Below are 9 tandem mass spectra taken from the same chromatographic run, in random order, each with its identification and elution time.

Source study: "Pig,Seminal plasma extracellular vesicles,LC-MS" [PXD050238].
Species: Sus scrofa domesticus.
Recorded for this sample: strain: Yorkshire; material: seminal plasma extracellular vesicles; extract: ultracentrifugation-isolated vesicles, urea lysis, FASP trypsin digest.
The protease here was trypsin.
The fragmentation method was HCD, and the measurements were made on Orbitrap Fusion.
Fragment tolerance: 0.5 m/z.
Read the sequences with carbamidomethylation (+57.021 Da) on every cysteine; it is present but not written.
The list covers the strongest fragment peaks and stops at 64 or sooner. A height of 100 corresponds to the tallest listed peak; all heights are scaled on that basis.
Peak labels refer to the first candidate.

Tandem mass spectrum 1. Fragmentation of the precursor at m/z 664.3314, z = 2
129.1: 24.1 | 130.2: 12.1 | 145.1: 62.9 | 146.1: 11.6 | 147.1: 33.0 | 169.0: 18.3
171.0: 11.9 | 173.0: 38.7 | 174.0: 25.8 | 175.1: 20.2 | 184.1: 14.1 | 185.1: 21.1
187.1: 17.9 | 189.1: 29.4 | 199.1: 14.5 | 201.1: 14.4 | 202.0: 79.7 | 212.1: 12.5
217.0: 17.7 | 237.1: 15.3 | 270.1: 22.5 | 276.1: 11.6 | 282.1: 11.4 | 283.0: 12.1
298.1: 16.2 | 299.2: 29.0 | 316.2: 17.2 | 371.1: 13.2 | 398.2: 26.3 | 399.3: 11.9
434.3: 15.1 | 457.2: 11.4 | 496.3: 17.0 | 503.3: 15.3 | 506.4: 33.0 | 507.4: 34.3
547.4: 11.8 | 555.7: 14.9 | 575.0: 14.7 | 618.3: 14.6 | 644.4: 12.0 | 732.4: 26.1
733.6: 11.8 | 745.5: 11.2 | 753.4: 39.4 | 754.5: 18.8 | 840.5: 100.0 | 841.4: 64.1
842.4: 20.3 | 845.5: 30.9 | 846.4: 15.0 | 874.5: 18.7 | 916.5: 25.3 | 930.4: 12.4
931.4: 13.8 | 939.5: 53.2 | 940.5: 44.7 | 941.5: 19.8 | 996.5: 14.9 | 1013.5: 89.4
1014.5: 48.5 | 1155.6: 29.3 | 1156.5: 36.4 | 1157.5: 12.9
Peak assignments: y1+ = 175.1, y4+ = 496.3, y7+ = 753.4, y8+ = 840.5, y9+ = 939.5, y11+ = 1155.6, b2+ = 173.0, b3-H2O+ = 270.1, b4-H2O+ = 371.1, a2+ = 145.1, y7+ isotope = 754.5, y8+ isotope = 841.4
Proposed peptide: TADTVSGTVGTYR
Reliability: high, 99%
Recorded at 18.7 min

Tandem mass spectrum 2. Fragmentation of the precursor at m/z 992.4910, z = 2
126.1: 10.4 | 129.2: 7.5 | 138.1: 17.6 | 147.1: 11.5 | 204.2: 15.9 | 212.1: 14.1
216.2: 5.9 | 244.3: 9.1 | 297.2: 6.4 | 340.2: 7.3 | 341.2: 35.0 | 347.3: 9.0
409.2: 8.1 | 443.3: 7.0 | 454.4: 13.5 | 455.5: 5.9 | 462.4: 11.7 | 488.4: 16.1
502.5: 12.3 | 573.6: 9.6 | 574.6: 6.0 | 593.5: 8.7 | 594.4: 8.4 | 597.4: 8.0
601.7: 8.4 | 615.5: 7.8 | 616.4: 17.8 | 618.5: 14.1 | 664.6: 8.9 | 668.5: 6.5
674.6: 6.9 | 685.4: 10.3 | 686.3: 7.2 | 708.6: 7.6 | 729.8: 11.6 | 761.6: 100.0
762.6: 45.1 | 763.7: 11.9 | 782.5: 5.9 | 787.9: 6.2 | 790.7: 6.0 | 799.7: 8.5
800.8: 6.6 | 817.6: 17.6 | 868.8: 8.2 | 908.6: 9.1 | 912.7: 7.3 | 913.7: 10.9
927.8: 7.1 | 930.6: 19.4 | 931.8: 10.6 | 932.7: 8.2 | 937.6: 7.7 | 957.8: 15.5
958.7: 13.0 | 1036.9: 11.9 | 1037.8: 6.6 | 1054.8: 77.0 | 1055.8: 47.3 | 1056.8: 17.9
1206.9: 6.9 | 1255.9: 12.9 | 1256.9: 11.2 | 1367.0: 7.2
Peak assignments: y1+ = 147.1, y3+ = 347.3, y4+ = 462.4, y6+ = 664.6, y7+ = 761.6, y9+ = 957.8, y10+ = 1054.8, y12+ = 1255.9, b4+ = 454.4, b5+ = 601.7, b6+ = 729.8, b8+ = 930.6, y1-H2O+ = 129.2, y13-NH3+ = 1367.0, b7-NH3+ = 799.7, b8-H2O+ = 912.7, b8-NH3+ = 913.7, b11-NH3+ = 1206.9, a3+ = 297.2, a5+ = 573.6, y7+ isotope = 762.6, b8+ isotope = 931.8, y10+ isotope = 1055.8, y12+ isotope = 1256.9
Proposed peptide: IPNEFQSNPPVPSDDSIK
Reliability: high, 99%
Recorded at 40.1 min

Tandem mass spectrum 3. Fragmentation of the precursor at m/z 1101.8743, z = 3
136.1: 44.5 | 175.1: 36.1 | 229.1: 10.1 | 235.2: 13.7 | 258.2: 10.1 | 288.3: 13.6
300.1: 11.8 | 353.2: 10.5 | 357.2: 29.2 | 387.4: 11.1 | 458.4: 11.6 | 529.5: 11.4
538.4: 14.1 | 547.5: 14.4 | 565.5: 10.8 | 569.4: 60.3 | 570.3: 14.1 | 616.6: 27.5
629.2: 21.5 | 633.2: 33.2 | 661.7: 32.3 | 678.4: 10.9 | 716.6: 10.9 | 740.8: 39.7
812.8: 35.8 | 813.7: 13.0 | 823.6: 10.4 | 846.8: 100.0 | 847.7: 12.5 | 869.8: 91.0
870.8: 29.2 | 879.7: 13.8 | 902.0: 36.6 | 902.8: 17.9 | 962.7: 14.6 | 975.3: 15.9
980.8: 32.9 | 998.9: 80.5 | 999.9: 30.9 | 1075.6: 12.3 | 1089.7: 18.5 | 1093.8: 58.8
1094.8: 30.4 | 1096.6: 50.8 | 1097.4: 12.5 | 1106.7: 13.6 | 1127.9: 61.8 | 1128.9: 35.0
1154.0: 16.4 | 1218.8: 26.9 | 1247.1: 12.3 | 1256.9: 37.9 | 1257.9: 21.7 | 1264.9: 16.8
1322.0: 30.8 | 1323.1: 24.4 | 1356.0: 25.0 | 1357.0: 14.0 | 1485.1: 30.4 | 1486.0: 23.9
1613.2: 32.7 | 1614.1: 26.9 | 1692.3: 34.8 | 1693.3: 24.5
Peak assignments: y2+ = 288.3, y3+ = 387.4, y4+ = 458.4, y5+ = 529.5, y6+ = 616.6, y8+ = 812.8, y9+ = 869.8, y10+ = 998.9, y11+ = 1127.9, y12+ = 1264.9, y12++ = 633.2, y13+ = 1322.0, y13++ = 661.7, y15++ = 740.8, y17+ = 1692.3, y17++ = 846.8, y19++ = 975.3, b3+ = 357.2, b5+ = 569.4, b6+ = 716.6, b7+ = 879.7, b8+ = 980.8, b9+ = 1093.8, b9++ = 547.5, b10+ = 1256.9, b10++ = 629.2, b11+ = 1356.0, b12+ = 1485.1, b13+ = 1613.2, b8-H2O+ = 962.7, b20++ or y22-H2O++ = 1154.0, Y immonium = 136.1, b5+ isotope = 570.3, y8+ isotope = 813.7, y9+ isotope = 870.8, y10+ isotope = 999.9, b9+ isotope = 1094.8, y11+ isotope = 1128.9, b10+ isotope = 1257.9, y13+ isotope = 1323.1, b11+ isotope = 1357.0, b12+ isotope = 1486.0, b13+ isotope = 1614.1, y17+ isotope = 1693.3
Proposed peptide: AERPDFYTIYVEQPDSAGHEEGPVSAAVIR
Reliability: high, 99%
Recorded at 55.4 min

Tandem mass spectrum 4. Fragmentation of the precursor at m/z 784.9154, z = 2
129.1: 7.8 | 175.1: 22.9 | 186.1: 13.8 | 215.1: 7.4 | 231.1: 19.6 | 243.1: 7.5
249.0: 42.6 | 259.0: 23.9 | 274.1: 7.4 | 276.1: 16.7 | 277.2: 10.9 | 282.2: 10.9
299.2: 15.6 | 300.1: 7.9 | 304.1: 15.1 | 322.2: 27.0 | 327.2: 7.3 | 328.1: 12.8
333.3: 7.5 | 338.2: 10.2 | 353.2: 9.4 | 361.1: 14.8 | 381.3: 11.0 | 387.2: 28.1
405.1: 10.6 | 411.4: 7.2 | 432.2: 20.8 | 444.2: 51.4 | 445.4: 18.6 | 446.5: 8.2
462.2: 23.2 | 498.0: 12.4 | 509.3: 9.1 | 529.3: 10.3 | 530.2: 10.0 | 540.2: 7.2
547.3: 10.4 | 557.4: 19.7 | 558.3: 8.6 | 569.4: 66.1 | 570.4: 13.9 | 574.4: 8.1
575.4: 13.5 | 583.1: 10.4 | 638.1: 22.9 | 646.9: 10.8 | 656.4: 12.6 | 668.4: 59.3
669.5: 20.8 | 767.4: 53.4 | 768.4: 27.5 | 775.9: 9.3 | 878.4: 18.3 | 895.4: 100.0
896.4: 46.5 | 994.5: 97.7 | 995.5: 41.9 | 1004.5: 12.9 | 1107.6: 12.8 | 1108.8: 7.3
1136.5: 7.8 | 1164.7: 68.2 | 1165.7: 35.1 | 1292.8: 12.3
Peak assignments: y1+ = 175.1, y2+ = 304.1, y3+ = 432.2, y4+ = 569.4, y5+ = 668.4, y6+ = 767.4, y7+ = 895.4, y8+ = 994.5, y8++ = 498.0, y9+ = 1107.6, y10+ = 1164.7, y10++ = 583.1, y11+ = 1292.8, y11++ = 646.9, b2+ = 277.2, b3+ = 405.1, b4+ = 462.2, b5+ = 575.4, y7-NH3+ = 878.4, b2-H2O+ = 259.0, b3-H2O+ = 387.2, b4-H2O+ = 444.2, b5-H2O+ = 557.4, b6-H2O+ = 656.4, a2+ = 249.0, a5+ = 547.3, p-H2O++ = 775.9, y4+ isotope = 570.4, y5+ isotope = 669.5, y6+ isotope = 768.4, y7+ isotope = 896.4, y8+ isotope = 995.5, y9+ isotope = 1108.8, y10+ isotope = 1165.7
Proposed peptide: EFQGLVQVVHQER
Reliability: high, 99%
Recorded at 38.0 min

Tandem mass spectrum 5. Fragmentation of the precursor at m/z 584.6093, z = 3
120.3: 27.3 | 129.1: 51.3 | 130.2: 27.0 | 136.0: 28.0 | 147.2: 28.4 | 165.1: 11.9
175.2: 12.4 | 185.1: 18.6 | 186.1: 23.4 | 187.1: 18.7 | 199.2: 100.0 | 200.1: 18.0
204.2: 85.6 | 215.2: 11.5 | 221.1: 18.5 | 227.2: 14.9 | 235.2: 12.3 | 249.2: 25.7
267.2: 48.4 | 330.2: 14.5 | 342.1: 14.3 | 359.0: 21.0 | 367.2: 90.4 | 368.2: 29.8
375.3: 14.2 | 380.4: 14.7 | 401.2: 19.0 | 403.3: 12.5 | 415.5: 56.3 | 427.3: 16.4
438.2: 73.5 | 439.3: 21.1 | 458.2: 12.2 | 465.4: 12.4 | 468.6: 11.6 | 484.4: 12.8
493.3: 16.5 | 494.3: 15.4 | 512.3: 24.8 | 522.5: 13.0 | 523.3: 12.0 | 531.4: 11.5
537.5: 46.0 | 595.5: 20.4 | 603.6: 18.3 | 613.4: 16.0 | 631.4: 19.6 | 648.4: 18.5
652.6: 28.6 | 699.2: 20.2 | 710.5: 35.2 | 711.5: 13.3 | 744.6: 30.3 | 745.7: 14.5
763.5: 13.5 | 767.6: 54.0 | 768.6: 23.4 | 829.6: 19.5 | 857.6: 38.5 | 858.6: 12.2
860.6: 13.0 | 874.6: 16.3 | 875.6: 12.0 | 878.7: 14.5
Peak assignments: y1+ = 147.2, y2+ = 204.2, y3+ = 367.2, y4+ = 438.2, y5+ = 537.5, y6+ = 652.6, y7+ = 767.6, y12++ = 699.2, y13++ = 763.5, b6+ = 710.5, b7+ = 857.6, a2+ = 199.2, b4+ or b8++ = 493.3, F immonium = 120.3, y3+ isotope = 368.2, y4+ isotope = 439.3, b6+ isotope = 711.5, y7+ isotope = 768.6, b7+ isotope = 858.6
Proposed peptide: LIEHCGFQDDVAYGK
Reliability: high, 99%
Recorded at 27.5 min

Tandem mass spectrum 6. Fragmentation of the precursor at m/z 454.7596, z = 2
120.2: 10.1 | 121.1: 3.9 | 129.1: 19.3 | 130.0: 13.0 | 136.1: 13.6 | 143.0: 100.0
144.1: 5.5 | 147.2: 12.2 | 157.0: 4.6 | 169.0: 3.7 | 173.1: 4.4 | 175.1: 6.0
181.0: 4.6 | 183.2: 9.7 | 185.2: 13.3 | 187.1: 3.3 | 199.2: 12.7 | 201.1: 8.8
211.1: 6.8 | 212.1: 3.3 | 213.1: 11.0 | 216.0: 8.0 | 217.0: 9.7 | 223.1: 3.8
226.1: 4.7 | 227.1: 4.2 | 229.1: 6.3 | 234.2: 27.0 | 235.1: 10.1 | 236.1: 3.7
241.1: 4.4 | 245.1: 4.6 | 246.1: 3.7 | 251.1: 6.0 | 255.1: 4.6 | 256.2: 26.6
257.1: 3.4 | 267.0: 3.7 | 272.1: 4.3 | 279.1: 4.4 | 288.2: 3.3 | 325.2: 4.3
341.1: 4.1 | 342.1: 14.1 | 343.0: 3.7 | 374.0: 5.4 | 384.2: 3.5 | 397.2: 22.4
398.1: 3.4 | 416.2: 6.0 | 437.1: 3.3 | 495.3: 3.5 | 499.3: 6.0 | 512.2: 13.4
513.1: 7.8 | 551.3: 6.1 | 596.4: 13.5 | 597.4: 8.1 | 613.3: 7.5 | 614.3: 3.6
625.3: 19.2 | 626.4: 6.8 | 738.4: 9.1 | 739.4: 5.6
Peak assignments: y1+ = 147.2, y3+ = 397.2, y4+ = 512.2, y5+ = 625.3, y6+ = 738.4, y1-H2O+ = 129.1, a2+ = 143.0, a3+ = 256.2, Y immonium = 136.1, y3+ isotope = 398.1, y5+ isotope = 626.4, y6+ isotope = 739.4
Proposed peptide: VAIIDSYK
Reliability: fairly high, 95%
Recorded at 33.6 min

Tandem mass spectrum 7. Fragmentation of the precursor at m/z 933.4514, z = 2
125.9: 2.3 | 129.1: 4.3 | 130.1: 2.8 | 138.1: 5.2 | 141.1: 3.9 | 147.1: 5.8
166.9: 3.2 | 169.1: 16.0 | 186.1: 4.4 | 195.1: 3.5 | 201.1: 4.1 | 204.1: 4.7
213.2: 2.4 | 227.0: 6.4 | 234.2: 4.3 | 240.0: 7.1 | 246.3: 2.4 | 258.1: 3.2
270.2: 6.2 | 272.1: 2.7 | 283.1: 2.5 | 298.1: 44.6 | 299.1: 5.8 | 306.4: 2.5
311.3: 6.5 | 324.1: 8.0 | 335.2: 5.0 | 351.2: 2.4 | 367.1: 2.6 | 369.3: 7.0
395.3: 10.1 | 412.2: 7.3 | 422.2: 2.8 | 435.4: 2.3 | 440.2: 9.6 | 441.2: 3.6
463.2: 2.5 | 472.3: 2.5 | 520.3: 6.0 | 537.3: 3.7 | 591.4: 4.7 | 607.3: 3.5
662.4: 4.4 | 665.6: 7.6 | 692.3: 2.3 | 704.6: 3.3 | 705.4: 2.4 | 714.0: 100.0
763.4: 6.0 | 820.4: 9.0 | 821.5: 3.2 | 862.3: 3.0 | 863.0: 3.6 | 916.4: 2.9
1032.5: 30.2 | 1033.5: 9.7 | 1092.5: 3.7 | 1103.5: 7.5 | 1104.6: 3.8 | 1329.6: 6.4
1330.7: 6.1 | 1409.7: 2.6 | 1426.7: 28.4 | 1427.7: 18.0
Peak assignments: y1+ = 147.1, y2+ = 234.2, y3+ = 335.2, y5+ = 463.2, y6+ = 520.3, y7+ = 591.4, y8+ = 662.4, y10+ = 820.4, y12+ = 1032.5, y15+ = 1329.6, y16+ = 1426.7, y16++ = 714.0, b3+ = 240.0, b4+ = 311.3, b5+ = 440.2, b6+ = 537.3, y1-H2O+ = 129.1, y16-NH3+ = 1409.7, b5-H2O+ = 422.2, a4+ = 283.1, a5+ = 412.2, b5+ isotope = 441.2, y10+ isotope = 821.5, y12+ isotope = 1033.5, y15+ isotope = 1330.7, y16+ isotope = 1427.7
Proposed peptide: AAPAEPPEAPDGTAAGGATSK
Reliability: high, 99%
Recorded at 18.0 min

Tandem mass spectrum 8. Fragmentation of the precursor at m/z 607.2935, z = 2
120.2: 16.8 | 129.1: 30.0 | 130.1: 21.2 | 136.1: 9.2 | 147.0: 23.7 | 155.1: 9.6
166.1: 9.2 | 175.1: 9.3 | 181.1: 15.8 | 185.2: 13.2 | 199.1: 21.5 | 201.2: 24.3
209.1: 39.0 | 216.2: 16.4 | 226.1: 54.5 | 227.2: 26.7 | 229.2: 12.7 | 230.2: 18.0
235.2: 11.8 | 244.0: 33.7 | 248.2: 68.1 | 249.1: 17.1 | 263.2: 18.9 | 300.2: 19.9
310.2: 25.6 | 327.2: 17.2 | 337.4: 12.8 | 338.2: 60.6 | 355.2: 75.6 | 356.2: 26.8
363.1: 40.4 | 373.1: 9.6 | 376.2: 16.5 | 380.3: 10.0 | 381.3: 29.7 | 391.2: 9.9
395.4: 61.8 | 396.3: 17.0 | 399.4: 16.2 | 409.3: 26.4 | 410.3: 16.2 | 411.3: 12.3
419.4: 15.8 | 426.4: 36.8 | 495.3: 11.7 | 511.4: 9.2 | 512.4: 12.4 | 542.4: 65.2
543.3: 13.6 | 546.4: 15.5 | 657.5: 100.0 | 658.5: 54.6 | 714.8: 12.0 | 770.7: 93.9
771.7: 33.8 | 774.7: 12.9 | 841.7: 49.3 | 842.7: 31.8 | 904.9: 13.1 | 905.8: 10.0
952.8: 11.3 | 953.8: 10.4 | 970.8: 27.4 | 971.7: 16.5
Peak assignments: y2+ = 248.2, y3+ = 395.4, y4+ = 542.4, y5+ = 657.5, y6+ = 770.7, y7+ = 841.7, y8+ = 970.8, b2+ = 244.0, b3+ = 373.1, y1-H2O+ = 129.1, y2-H2O+ = 230.2, b2-H2O+ = 226.1, b3-H2O+ = 355.2, b4-H2O+ = 426.4, a2+ = 216.2, F immonium = 120.2, y3+ isotope = 396.3, y4+ isotope = 543.3, y5+ isotope = 658.5, y6+ isotope = 771.7, y7+ isotope = 842.7, y8+ isotope = 971.7
Proposed peptide: ENEAIDFFTK
Reliability: high, 99%
Recorded at 50.0 min

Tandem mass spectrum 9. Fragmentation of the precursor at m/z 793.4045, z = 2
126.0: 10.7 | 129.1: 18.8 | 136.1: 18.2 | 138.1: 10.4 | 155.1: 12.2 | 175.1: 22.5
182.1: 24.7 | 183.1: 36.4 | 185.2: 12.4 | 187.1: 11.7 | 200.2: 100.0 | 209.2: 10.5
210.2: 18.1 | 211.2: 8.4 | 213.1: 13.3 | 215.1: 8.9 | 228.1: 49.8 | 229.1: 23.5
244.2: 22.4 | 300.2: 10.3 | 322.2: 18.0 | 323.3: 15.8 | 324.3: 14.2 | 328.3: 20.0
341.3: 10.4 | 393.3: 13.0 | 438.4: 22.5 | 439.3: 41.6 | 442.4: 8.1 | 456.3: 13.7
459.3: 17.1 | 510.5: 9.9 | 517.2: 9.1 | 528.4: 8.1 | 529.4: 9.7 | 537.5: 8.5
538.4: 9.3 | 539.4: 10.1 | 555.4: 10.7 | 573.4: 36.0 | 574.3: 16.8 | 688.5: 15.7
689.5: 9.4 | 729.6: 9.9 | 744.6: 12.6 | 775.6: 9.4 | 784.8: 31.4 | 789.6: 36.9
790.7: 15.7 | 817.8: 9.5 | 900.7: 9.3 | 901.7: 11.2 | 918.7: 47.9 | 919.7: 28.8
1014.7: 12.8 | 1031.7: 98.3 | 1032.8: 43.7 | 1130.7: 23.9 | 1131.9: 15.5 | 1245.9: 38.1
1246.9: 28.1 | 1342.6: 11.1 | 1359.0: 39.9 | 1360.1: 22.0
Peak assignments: y1+ = 175.1, y2+ = 322.2, y3+ = 459.3, y4+ = 573.4, y5+ = 688.5, y6+ = 789.6, y7+ = 918.7, y8+ = 1031.7, y9+ = 1130.7, y10+ = 1245.9, y11+ = 1359.0, y12++ = 729.6, b2+ = 228.1, b3+ = 341.3, b4+ = 456.3, b5+ = 555.4, y3-NH3+ = 442.4, y8-NH3+ = 1014.7, b4-H2O+ = 438.4, b4-NH3+ = 439.3, b5-H2O+ = 537.5, b5-NH3+ = 538.4, a2+ = 200.2, p-H2O++ = 784.8, y4+ isotope = 574.3, y6+ isotope = 790.7, y7+ isotope = 919.7, y8+ isotope = 1032.8, y9+ isotope = 1131.9, y11+ isotope = 1360.1
Proposed peptide: QVIDVLETDNHFR
Reliability: high, 99%
Recorded at 43.2 min